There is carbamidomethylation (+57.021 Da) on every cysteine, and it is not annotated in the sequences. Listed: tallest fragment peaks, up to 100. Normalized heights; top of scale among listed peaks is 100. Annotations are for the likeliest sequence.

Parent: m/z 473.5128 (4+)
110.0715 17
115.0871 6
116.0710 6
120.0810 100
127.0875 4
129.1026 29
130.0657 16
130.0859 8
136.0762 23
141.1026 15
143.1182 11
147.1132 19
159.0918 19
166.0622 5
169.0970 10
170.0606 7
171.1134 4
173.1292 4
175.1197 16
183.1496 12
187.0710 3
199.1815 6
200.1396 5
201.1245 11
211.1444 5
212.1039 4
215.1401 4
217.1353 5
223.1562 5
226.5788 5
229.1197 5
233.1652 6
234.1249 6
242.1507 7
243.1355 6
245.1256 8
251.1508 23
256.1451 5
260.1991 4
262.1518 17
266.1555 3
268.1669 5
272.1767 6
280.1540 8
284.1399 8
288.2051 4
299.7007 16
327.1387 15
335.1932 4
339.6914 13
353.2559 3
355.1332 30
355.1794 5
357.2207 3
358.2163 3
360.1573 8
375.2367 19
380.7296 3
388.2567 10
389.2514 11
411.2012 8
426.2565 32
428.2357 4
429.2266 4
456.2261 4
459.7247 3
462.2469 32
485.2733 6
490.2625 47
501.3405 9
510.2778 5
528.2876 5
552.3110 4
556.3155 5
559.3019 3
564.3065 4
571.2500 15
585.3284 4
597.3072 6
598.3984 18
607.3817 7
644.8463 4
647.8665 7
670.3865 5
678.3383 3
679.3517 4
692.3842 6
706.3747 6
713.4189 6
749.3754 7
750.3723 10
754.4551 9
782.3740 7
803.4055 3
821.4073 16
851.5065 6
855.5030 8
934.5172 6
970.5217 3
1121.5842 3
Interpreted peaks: 175.12 y1+; 262.15 y2+; 375.24 y3+; 490.26 y4+; 647.87 y12++; 169.10 b2+; 355.18 b3+; 597.31 b5+; 644.85 b12++; 245.13 y2-NH3+; 357.22 y3-H2O+; 692.38 b13-H2O++; 141.10 a2+; 159.09 Imm-W
Likeliest peptide: APWLEPLRGPNGLDLSR - very high, 99%
Mass error: +5.8 ppm; Share of listed intensity explained: 18%; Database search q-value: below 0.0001; Protein: Photosystem II CP43 reaction center protein (psbC, P56778); Location: 363-379; Observed mass: 1890.022 Da

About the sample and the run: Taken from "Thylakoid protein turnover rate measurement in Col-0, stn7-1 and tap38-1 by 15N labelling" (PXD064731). This one is from Arabidopsis thaliana. Sample details: strain: Col-0; genotype: wild type; treatment: 15N metabolic labelling. The proteins underwent trypsin digestion. Peptides were fragmented with HCD and the spectra were recorded on Orbitrap Exploris 240.